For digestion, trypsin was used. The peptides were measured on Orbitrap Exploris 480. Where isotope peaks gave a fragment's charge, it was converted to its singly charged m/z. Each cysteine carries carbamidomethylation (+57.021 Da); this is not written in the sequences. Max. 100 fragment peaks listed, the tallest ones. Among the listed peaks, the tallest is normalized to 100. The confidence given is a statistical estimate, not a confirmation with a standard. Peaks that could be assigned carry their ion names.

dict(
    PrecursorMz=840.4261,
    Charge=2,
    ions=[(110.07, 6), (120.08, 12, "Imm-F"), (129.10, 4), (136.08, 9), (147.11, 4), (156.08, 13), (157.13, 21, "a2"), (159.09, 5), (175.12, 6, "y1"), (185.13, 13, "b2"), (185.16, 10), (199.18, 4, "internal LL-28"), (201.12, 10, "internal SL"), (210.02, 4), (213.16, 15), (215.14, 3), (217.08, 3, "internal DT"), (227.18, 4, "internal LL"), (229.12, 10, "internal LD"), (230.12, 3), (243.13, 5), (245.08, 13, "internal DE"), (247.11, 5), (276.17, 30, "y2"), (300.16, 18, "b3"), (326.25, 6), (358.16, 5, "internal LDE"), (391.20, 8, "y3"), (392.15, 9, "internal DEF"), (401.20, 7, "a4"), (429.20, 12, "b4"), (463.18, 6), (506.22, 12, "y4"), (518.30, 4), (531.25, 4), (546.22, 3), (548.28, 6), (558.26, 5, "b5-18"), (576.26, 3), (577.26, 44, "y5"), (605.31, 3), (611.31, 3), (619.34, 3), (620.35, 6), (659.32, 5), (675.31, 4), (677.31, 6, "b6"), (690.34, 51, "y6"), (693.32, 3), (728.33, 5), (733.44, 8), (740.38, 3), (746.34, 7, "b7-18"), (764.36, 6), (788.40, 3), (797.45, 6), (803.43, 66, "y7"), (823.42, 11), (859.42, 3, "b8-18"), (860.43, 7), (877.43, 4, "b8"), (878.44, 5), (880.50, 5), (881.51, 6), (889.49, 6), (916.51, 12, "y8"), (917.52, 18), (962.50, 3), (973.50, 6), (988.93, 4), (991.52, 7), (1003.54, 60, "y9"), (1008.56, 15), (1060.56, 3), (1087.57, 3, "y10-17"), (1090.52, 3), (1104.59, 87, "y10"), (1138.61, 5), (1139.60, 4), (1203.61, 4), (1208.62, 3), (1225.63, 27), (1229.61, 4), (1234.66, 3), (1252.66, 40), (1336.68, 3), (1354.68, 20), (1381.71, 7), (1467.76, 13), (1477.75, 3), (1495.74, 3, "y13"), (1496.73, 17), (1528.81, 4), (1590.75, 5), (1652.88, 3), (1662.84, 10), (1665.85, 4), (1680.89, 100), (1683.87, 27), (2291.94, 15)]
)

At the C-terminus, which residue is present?
R (arginine).

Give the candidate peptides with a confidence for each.
1. ALDEFTSLLIADDTR 0.99

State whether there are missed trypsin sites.
Missed sites: 0.

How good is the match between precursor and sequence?
The deviation from the calculated m/z of 840.4280 is -2.2 ppm.

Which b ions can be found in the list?
b2, b3, b4, b6 and b8.